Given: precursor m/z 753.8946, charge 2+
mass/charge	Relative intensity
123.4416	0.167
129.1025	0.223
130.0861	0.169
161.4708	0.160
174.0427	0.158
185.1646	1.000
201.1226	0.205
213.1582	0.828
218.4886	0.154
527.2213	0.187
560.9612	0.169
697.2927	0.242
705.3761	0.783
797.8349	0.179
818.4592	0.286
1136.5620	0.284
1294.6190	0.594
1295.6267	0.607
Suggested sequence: VIASGC[+57.0215]TLGTESLAK
Est. probability: 90%
Modifications: carbamidomethylation on C6; Theoretical neutral mass: 1505.7759 Da; Precursor mass error: -0.9 ppm; Protein: Delta-aminolevulinic acid dehydratase (BATR1942_06640, A0ABM5LWM0); Location: 108-122; Species: Bacillus atrophaeus; Observed mass: 1505.775 Da; Order taken from the database: V1-I2, A3-S4, G5-T7, G9-K15
Peak assignments: 705.3761 [y(7)], 818.4592 [y(8)], 1136.5620 [y(11)], 1294.6190 [y(13)], 213.1582 [b(2)], 129.1025 [y(1)-H2O], 130.0861 [y(1)-NH3], 201.1226 [y(2)-NH3], 185.1646 [a(2)], 1295.6267 [y(13) iso1]

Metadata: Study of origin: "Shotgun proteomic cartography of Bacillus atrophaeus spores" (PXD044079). The sample was prepared from Bacillus atrophaeus ATCC 9372. Conditions of this sample: strain: ATCC 9372; material: spores; extract: SDS-PAGE single band, trypsin digest. The proteins had been digested by trypsin. Measured on Q Exactive HF.